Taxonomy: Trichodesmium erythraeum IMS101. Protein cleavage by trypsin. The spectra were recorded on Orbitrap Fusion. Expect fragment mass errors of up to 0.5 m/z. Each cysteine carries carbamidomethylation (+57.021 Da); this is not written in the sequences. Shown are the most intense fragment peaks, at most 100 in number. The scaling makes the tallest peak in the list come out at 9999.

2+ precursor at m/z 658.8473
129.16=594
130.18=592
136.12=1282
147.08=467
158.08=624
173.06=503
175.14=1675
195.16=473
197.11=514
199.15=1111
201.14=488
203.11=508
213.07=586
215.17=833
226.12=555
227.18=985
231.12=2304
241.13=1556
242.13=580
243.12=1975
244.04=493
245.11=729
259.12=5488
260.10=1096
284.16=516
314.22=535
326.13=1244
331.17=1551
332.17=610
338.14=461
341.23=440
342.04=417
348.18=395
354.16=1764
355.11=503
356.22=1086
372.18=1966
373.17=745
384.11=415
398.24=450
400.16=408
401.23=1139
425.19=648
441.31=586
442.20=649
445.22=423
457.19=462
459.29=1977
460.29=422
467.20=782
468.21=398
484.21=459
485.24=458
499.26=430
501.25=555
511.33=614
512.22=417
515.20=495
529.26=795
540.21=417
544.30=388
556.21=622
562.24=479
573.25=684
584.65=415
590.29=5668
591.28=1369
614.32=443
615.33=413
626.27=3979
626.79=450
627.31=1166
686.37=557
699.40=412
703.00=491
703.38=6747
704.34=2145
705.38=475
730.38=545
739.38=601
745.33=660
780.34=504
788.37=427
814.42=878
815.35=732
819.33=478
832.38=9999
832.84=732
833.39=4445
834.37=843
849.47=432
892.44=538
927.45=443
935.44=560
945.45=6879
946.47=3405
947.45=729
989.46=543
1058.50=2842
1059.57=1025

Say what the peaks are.
175.14  y1 +R
331.17  y3 +GV
459.29  y4 +Q
590.29  y5 +M
703.38  y6 +I
832.38  y7 +E
945.45  y8 +L
1058.50  y9 +I
259.12  b2 +EE
372.18  b3 +I
614.32  b5 +LE
158.08  y1-NH3
442.20  y4-NH3
573.25  y5-NH3
686.37  y6-NH3
814.42  y7-H2O
927.45  y8-H2O
241.13  b2-H2O
354.16  b3-H2O
467.20  b4-H2O
231.12  a2
457.19  a4
699.40  a6
355.11  b3-H2O iso1
460.29  y4 iso1
591.28  y5 iso1
704.34  y6 iso1
946.47  y8 iso1
1059.57  y9 iso1

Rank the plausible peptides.
EEILEIMQGVR (firm, 99%)

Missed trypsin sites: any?
Zero missed sites.

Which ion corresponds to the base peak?
The identity of the m/z 832.38 peak is y7: the last 7 residues (EIMQGVR), charge 1+.

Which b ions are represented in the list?
b2, b3 and b5.

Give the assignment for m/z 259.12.
Identity of m/z 259.12: b2 - the first 2 residues (EE), charge 1+.